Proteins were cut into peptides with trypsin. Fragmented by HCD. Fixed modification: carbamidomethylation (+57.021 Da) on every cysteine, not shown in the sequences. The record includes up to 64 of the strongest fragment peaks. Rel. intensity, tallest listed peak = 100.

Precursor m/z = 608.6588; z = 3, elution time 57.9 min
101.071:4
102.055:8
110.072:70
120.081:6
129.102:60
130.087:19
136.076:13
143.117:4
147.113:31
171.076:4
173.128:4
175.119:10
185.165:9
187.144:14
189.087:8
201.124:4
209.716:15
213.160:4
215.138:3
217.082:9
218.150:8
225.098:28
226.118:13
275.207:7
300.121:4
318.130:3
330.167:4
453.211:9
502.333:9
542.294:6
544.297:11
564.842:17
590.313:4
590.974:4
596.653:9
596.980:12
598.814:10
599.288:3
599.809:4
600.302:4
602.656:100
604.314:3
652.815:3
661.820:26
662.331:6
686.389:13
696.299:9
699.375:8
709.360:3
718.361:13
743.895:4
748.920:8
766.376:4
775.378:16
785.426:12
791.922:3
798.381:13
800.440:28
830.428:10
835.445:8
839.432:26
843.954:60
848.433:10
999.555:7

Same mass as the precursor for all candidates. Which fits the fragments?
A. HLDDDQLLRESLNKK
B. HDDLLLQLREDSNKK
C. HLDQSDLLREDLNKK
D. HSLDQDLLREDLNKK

D. Matched b and y fragment ions: 8 for A, 7 for B, 11 for C and 16 for D.

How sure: 99%
Fragment annotation:
* 101.071 = immonium Q
* 102.055 = immonium E
* 110.072 = immonium H
* 129.102 = y1-H2O
* 130.087 = y1-NH3
* 147.113 = y1
* 173.128 = int(SL-CO)
* 201.124 = int(SL)
* 225.098 = b2
* 275.207 = y2
* 453.211 = b4
* 502.333 = y4
* 564.842 = y9++
* 602.656 = p-H2O+++
* 604.314 = b10++
* 652.815 = b11-H2O++
* 661.820 = b11++
* 686.389 = y11++
* 696.299 = b6
* 709.360 = b12-H2O++
* 718.361 = b12++
* 743.895 = y12++
* 766.376 = b13-H2O++
* 775.378 = b13++
* 791.922 = y13-NH3++
* 800.440 = y13++
* 830.428 = b14-H2O++
* 835.445 = y14-NH3++
* 839.432 = b14++
* 843.954 = y14++